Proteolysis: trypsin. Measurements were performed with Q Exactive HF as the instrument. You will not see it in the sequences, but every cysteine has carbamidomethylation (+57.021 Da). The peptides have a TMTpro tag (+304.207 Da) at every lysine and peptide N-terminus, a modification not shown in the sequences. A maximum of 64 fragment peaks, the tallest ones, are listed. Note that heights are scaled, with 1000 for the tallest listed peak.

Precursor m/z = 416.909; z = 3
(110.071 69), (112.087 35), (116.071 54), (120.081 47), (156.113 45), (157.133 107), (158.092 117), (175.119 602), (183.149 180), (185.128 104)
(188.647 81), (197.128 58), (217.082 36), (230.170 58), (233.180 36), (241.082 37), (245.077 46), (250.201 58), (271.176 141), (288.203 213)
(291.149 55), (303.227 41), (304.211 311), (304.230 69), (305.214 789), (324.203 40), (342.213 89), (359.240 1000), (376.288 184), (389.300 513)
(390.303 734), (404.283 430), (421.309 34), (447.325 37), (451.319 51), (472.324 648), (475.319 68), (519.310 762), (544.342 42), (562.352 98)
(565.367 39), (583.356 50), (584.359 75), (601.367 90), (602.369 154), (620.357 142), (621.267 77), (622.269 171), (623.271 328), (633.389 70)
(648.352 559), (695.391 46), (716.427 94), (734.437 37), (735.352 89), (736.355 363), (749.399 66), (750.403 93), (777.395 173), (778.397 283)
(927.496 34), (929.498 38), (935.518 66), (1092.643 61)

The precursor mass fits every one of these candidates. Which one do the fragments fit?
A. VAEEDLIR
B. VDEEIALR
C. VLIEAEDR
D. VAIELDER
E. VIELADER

Answer: B, VDEEIALR.

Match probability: 0.99
Annotated peaks: {"y3+": 359.240, "cleaved tag": 305.214, "b2+": 519.310, "y4+": 472.324, "y1+": 175.119, "b3+": 648.352, "b1+": 404.283, "y2+": 288.203, "a1+": 376.288, "b4+": 777.395, "a3+": 620.357, "y2-NH3+": 271.176, "y1-NH3+": 158.092, "IA-CO internal": 157.133, "IA internal": 185.128, "y5+": 601.367, "y3-NH3+": 342.213, "a4+": 749.399, "y5-H2O+": 583.356, "DE internal": 245.077, "DE-CO internal": 217.082, "imm. R-NH3": 112.087}